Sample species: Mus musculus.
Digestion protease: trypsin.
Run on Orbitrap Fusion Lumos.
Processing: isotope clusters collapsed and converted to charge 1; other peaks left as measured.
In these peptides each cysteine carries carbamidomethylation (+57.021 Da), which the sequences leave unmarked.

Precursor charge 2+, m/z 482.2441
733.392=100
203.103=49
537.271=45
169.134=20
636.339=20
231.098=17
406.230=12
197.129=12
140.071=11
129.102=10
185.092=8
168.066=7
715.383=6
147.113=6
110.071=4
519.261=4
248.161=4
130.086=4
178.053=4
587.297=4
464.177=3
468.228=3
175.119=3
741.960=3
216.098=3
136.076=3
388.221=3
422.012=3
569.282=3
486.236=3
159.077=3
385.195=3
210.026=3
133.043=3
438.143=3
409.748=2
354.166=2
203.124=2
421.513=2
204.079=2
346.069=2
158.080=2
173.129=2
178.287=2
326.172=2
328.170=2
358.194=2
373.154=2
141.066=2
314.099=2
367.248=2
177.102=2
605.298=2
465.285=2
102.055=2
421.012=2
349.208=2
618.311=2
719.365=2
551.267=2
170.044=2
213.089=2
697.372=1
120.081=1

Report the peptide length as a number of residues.
Residues: 9.

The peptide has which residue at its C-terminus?
Lysine, K.

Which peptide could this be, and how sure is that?
- TEPVMGTTK	99%

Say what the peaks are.
102.055 imm. E | 129.102 y1-H2O+ | 130.086 y1-NH3+ | 141.066 internal GT-H2O | 147.113 y1+ | 159.077 internal GT | 169.134 internal PV-CO | 197.129 internal PV | 203.103 a2+ | 213.089 b2-H2O+ | 231.098 b2+ | 248.161 y2+ | 326.172 internal EPV | 328.170 internal PVM | 349.208 y3+ | 358.194 y7-H2O++ | 388.221 y4-H2O+ | 406.230 y4+ | 486.236 internal PVMGT | 519.261 y5-H2O+ | 537.271 y5+ | 636.339 y6+ | 715.383 y7-H2O+ | 733.392 y7+

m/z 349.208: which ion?
m/z 349.208: y3+, the last 3 residues (TTK), charge 1+.